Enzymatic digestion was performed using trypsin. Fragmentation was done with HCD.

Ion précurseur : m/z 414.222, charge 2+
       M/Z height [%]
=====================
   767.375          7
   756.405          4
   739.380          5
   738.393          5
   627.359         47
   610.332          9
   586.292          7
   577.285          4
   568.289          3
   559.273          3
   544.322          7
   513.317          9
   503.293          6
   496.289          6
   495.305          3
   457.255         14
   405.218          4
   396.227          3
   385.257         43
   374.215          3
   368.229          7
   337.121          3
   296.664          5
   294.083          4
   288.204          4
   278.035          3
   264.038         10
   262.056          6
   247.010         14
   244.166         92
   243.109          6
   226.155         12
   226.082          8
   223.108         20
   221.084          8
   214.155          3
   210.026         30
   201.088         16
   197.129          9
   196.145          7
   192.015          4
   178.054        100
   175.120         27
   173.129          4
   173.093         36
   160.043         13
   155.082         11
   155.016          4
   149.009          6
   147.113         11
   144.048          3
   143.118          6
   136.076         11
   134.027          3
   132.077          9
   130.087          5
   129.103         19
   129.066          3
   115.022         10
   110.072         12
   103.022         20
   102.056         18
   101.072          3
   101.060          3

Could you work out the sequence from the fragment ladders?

Precursor m/z 414.222 at 2+ works out to 826.429 Da neutral mass.

For the y series, read from the C-terminus and start from water plus a proton (19.018):
y1 175.120: +156.102 = R
y2 288.204: +113.084 = L/I
y3 385.257: +97.053 = P
y4 513.317: +128.060 = Q
y5 627.359: +114.042 = N
y6 756.405: +129.046 = E
End of the y ladder to MH+: 71.03 = A

Spectrum assigned to AENQPIR (calc. 826.430 Da). The ladders do not distinguish L from I.

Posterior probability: 99%
Fragment annotation:
y5 627.359
y3 385.257
a2 173.093
y1 175.120
imm. E 102.056
b2 201.088
y4 513.317
y5-17 610.332
y3-17 368.229
y4-17 496.289
y6-17 739.380
y6-18 738.393
precursor-18^2+ 405.218
y6 756.405
y2 288.204
y4-18 495.305
imm. Q 101.072